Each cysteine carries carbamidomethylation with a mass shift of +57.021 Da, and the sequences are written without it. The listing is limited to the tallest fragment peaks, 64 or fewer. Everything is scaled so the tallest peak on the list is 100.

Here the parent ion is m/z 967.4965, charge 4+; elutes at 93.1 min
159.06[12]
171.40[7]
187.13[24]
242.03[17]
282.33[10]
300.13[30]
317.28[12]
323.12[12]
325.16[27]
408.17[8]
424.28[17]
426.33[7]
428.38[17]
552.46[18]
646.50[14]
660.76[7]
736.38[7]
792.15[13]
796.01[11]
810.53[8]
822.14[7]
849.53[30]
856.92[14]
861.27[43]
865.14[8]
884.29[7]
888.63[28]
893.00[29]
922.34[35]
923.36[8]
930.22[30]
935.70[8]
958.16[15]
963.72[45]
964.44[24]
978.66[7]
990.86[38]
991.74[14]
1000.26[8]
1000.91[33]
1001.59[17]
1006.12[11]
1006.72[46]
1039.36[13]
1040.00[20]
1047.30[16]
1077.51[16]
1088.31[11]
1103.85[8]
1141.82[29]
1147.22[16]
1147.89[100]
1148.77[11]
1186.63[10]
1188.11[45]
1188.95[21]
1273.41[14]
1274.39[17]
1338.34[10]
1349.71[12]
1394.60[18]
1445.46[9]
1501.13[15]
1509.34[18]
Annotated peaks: a2 159.06 | b2 187.13 | b3-H2O 282.33 | b3 300.13 | b8^2 426.33 | b4 428.38 | y6 646.50 | y19^3 660.76 | y21^3 736.38 | y23^3 792.15 | y25^3 849.53 | y16^2 865.14 | y18^2 922.34 | y27^3 930.22 | b18-H2O^2 935.70 | y9 978.66 | y19^2 990.86 | y30^3 1039.36 | y20^2 1047.30 | y11 1186.63 | y23^2 1188.11 | y25^2 1273.41 | y27^2 1394.60 | b28^2 1445.46
Candidates:
#1 DALQPNLVQTLEGNPALIHGGPFANIAHGCN[+0.9840]SVIATR (prob. 80%)

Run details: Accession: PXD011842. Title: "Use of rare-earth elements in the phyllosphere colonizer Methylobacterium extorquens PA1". The analysed material came from Methylorubrum extorquens PA1. Cleaved with trypsin. Instrument used: Orbitrap Fusion. Fragmentation used: HCD. Fragment tolerance: 0.5 m/z.